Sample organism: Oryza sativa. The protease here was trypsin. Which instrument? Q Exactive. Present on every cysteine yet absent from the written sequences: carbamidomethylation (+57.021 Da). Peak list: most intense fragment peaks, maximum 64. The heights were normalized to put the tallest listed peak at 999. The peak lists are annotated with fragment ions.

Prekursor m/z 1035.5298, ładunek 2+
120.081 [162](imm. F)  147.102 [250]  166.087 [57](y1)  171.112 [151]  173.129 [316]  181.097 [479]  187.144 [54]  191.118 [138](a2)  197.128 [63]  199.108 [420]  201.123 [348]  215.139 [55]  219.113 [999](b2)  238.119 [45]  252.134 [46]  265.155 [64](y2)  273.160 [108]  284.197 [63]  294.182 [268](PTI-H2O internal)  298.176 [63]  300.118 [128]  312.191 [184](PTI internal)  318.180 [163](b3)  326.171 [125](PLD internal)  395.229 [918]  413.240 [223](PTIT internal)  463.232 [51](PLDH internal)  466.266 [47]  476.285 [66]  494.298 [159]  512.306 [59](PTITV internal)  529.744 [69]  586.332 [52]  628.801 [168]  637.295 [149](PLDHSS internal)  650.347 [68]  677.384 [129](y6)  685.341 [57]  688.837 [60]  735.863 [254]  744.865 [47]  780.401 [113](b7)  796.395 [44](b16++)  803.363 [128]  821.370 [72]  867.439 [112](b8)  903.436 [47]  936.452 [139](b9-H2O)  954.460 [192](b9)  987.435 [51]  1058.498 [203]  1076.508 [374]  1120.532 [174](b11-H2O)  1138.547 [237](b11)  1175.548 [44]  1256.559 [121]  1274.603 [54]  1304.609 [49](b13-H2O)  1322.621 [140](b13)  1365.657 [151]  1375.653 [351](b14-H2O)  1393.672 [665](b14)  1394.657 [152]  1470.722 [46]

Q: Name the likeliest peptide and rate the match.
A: FAVPLDHSSPSPSAPTITVF
Conf.: very strong